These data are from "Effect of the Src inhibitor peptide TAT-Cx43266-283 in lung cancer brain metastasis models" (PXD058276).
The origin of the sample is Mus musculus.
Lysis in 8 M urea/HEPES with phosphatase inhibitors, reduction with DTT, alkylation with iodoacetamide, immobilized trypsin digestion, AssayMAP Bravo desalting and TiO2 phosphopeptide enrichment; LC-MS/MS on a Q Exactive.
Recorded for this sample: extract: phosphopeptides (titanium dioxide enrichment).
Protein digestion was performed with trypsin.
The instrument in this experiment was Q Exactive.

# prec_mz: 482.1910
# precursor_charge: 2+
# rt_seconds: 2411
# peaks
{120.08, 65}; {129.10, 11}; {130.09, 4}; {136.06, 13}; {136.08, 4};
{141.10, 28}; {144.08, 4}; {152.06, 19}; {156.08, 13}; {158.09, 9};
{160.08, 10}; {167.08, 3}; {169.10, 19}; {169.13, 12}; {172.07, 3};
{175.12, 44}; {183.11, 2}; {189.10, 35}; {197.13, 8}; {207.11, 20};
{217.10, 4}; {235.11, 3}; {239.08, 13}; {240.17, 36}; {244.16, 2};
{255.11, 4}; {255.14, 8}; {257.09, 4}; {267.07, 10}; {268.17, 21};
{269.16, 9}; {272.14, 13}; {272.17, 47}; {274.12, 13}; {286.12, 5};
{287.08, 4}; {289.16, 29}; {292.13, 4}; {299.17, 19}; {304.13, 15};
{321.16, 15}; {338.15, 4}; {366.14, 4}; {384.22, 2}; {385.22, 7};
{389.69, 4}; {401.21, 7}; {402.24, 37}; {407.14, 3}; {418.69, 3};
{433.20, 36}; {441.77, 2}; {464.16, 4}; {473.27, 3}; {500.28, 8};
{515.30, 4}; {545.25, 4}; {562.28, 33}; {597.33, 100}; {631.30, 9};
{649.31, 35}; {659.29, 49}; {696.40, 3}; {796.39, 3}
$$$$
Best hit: S(ph)FSC(cam)LNR (confidence 98%)
Chemical formula: C36H59N12O15PS
Theoretical neutral mass: 962.3681 Da
Precursor mass error: -0.7 ppm
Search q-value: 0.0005
Species: Mus musculus
Peak annotations:
mz,ion
120.08,immonium F
158.09,y1-NH3
175.12,y1
217.10,b2-H3PO4
272.14,y2-NH3
287.08,a2
289.16,y2
304.13,b3-H3PO4
385.22,y3-NH3
389.69,y6-H2O²⁺
402.24,y3
433.20,precursor-H3PO4²⁺
464.16,b4-H3PO4
545.25,y4-NH3
562.28,y4
631.30,y5-H2O
649.31,y5